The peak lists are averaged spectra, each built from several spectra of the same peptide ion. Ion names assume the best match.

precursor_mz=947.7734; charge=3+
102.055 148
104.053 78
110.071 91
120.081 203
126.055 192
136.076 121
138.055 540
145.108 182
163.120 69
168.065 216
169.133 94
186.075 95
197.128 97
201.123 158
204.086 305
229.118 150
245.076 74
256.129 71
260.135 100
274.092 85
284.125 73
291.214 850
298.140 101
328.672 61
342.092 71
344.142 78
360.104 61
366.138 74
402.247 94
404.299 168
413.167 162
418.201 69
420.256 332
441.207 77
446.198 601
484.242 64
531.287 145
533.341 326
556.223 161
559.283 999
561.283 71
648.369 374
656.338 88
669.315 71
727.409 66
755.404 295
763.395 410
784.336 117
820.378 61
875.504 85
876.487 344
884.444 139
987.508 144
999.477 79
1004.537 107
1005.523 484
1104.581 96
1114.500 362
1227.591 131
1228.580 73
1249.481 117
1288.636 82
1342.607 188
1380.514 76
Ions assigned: 291.214 is y1 +K[+144.1021]; 420.256 is y2 +E; 533.341 is y3 +L; 648.369 is y4 +D; 763.395 is y5 +D; 876.487 is y6 +L; 1005.523 is y7 +E; 1104.581 is y8 +V; 260.135 is b1 +[+144.1021]-D; 446.198 is b3 +GE; 559.283 is b4 +L; 656.338 is b5 +P; 755.404 is b6 +V; 884.444 is b7 +E; 999.477 is b8 +D; 1114.500 is b9 +D; 1227.591 is b10 +I; 1342.607 is b11 +D; 402.247 is y2-H2O; 987.508 is y7-H2O; 1288.636 is y10-H3PO4; 418.201 is a3; 531.287 is a4; 727.409 is a6; 169.133 is internal PV-CO; 197.128 is internal PV; 201.123 is internal VE-CO; 229.118 is internal VE; 245.076 is internal ED; 342.092 is internal EDD-H2O; 344.142 is internal VED; 360.104 is internal EDD; 556.223 is internal PVEDD; 669.315 is internal PVEDDI; 102.055 is Imm-E; 145.108 is cleaved tag; 1228.580 is b10 13C
Candidate sequences:
  [+144.1021]-DGELPVEDDIDLS[+79.9663]DVELDDLEK[+144.1021] | firm
Elemental formula: C112[13C]6H190N25[15N]2O51P; Calculated mass: 2840.2984 Da; Bonds covered: 18 of 21; From protein: Protein disulfide-isomerase A6 (Pdia6, Q922R8); Protein positions: 416-437; Taxon: Mus musculus; Residues the ladder does not order: G2-E3, L12-D14

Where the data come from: The biological source of the sample is Mus musculus. Fragmentation technique: HCD.